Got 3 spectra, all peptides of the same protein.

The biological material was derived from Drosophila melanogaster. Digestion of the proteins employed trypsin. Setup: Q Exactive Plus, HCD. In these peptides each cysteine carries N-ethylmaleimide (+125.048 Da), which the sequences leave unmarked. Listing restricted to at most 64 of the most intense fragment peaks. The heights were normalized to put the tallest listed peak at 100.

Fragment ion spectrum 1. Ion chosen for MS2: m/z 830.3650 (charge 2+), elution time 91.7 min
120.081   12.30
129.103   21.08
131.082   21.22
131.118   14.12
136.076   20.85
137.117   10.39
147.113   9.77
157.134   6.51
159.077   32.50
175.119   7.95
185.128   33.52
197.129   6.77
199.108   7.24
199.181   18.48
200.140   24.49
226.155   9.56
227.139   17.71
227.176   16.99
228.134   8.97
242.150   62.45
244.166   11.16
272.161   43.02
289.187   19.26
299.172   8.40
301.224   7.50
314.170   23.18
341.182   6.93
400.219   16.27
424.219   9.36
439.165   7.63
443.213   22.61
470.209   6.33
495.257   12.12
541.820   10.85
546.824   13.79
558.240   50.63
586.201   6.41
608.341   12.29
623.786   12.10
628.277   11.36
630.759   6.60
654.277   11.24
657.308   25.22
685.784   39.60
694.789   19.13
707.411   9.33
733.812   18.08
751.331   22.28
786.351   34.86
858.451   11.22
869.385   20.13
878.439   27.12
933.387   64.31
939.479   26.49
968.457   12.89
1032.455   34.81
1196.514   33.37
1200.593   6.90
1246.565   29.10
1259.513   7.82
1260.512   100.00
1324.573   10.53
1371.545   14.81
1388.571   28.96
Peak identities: 185.128 = y1 +R(+10) | 314.170 = y2 +E | 443.213 = y3 +E | 558.240 = y4 +D | 657.308 = y5 +V | 786.351 = y6 +E | 933.387 = y7 +M(ox) | 1032.455 = y8 +V | 1260.512 = y9 +C | 630.759 = y9^2 | 1388.571 = y10 +Q | 694.789 = y10^2 | 751.331 = y11^2 +L | 159.077 = b2 +SA | 272.161 = b3 +L | 400.219 = b4 +Q | 628.277 = b5 +C | 869.385 = y7-CH4SO | 968.457 = y8-CH4SO | 1196.514 = y9-CH4SO | 1324.573 = y10-CH4SO | 1371.545 = y10-NH3 | 685.784 = y10-H2O^2 | 131.082 = a2 | 244.166 = a3 | 242.150 = LQ internal | 470.209 = LQC internal
Possible peptides: {"SALQCVM(ox)EVDEER(+10)": "99%"}

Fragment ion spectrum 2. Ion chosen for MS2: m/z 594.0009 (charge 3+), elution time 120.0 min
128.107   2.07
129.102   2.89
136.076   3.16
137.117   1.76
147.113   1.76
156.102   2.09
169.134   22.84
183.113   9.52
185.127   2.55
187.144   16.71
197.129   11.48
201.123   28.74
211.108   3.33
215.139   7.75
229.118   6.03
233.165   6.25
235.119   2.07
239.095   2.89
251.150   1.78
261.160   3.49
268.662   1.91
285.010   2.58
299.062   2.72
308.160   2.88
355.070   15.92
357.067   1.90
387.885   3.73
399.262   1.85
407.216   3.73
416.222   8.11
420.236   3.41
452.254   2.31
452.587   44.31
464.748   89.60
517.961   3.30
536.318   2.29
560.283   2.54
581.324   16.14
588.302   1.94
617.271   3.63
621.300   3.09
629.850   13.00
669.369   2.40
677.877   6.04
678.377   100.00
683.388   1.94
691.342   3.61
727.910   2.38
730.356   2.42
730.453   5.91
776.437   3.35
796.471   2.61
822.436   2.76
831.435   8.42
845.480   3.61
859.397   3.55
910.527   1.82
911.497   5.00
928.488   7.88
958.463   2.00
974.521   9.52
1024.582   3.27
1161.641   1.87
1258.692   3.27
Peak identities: 185.127 = y1 +R(+10) | 399.262 = y3 +LT | 536.318 = y4 +H | 268.662 = y4^2 | 683.388 = y5 +F | 796.471 = y6 +I | 911.497 = y7 +D | 1024.582 = y8 +I | 1161.641 = y9 +H | 581.324 = y9^2 | 1258.692 = y10 +P | 629.850 = y10^2 | 678.377 = y11^2 +P | 727.910 = y12^2 +V | 776.437 = y13^2 +P | 517.961 = y13^3 | 229.118 = b2 +EV | 669.369 = y11-H2O^2 | 211.108 = b2-H2O | 308.160 = b3-H2O | 201.123 = a2 | 560.283 = PPHID internal
Possible peptides: {"EVPVPPHIDIFHLTR(+10)": "99%"}

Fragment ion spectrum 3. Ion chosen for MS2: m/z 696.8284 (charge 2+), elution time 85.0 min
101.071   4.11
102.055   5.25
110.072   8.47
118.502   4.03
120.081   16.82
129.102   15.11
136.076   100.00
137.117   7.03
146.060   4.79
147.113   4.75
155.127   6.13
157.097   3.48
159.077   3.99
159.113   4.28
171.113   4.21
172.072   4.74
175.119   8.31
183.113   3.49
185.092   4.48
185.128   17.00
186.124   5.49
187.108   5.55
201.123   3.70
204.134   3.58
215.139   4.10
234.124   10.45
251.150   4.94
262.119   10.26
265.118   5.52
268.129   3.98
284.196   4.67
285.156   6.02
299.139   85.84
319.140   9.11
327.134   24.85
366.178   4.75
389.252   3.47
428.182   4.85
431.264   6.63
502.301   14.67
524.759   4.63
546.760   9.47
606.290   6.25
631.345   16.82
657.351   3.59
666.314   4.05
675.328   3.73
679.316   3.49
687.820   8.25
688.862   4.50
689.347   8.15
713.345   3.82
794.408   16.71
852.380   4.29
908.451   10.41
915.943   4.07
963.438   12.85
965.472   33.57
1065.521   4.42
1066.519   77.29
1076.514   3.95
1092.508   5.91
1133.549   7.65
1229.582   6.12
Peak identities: 185.128 = y1 +R(+10) | 284.196 = y2 +V | 431.264 = y3 +F | 502.301 = y4 +A | 631.345 = y5 +E | 794.408 = y6 +Y | 908.451 = y7 +N | 965.472 = y8 +G | 1066.519 = y9 +T | 1229.582 = y10 +Y | 327.134 = b2 +YY | 428.182 = b3 +T | 524.759 = y9-H2O^2 | 606.290 = y10-H2O^2 | 299.139 = a2 | 687.820 = p-H2O^2 | 159.077 = TG internal | 172.072 = GN internal | 265.118 = YT internal | 102.055 = Imm-E | 120.081 = Imm-F | 136.076 = Imm-Y
Possible peptides: {"YYTGNYEAFVR(+10)": "99%"}

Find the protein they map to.
ATP-binding cassette sub-family F member 2 (Dmel\CG9281, Q9VXR5).

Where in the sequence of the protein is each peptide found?
EVPVPPHIDIFHLTR (123-137), SALQCVMEVDEER (145-157), YYTGNYEAFVR (295-305).

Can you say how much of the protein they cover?
Residue count: 39 covered of 611 total (6%).